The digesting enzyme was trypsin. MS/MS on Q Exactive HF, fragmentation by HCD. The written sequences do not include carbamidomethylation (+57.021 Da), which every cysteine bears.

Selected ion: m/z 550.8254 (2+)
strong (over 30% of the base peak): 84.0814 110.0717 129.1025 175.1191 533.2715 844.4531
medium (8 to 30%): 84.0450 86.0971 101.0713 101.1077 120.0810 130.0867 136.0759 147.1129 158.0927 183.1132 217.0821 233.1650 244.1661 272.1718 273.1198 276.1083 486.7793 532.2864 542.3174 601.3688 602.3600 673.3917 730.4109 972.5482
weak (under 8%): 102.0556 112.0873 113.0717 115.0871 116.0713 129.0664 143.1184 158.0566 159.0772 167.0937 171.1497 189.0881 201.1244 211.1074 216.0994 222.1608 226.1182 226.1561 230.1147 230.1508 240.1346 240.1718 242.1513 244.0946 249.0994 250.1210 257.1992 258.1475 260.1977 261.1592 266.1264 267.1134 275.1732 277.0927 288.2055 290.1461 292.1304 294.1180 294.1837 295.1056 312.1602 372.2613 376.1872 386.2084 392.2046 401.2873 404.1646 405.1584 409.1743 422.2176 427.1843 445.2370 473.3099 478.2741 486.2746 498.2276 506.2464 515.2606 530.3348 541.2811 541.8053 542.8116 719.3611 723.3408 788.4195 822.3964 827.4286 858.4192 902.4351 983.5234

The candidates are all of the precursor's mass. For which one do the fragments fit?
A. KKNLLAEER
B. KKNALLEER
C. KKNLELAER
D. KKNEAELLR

Candidate D. Counting the matched b and y ions gives 6 for A, 6 for B, 6 for C and 10 for D.

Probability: 99%
Fragment annotation:
175.1191: y1
288.2055: y2
401.2873: y3
530.3348: y4
601.3688: y5
730.4109: y6
844.4531: y7
972.5482: y8
486.7793: y8++
257.1992: b2
158.0927: y1-NH3
827.4286: y7-NH3
240.1718: b2-NH3
101.1077: a1
542.3174: prec-NH3++
84.0450: imm E-H2O
84.0814: imm K-NH3
86.0971: imm L/I
102.0556: imm E
112.0873: imm R-NH3